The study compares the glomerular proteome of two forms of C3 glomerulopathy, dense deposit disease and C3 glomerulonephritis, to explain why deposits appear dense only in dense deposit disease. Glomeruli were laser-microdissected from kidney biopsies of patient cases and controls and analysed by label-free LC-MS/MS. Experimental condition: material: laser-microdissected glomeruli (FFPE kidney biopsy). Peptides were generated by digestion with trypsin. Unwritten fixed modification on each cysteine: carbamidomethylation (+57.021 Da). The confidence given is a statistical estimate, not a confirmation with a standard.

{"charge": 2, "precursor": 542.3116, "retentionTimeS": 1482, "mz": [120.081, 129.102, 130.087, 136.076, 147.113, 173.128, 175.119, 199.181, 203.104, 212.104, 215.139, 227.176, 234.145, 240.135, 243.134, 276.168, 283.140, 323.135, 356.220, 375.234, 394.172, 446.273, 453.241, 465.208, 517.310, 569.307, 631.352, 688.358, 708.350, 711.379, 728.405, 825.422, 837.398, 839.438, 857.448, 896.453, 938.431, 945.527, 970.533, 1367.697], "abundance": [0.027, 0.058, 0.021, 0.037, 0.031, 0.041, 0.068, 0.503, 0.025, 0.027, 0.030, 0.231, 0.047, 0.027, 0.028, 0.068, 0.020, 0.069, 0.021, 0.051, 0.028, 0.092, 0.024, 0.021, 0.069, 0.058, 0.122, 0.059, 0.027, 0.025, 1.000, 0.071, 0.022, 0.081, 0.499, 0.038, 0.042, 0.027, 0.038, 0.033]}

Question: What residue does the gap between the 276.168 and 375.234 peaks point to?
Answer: Observed difference: 99.066. Matching residue: valine (V). Residue mass: 99.068.

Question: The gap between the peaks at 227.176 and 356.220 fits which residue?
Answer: The spacing of 129.044 matches glutamate (E), whose residue mass is 129.043.

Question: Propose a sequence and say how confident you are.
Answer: LIEPNAAVTR (confidence 99%)

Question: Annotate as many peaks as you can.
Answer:
| m/z | ion |
|---|---|
| 175.119 | y1 |
| 199.181 | a2 |
| 212.104 | internal PN |
| 215.139 | internal IE-CO |
| 227.176 | b2 |
| 243.134 | internal IE |
| 276.168 | y2 |
| 283.140 | internal PNA |
| 356.220 | b3 |
| 375.234 | y3 |
| 446.273 | y4 |
| 517.310 | y5 |
| 631.352 | y6 |
| 711.379 | y7-NH3 |
| 728.405 | y7 |
| 839.438 | y8-H2O |
| 857.448 | y8 |
| 970.533 | y9 |

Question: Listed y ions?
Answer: y1, y2, y3, y4, y5, y6, y7, y8 and y9.

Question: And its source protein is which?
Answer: 4-hydroxy-2-oxoglutarate aldolase, mitochondrial (HOGA1, Q86XE5), residues 272 to 281.

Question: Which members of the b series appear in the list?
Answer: b2 and b3.

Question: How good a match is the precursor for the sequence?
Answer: Compared with the calculated m/z (542.3115), the error amounts to +0.2 ppm.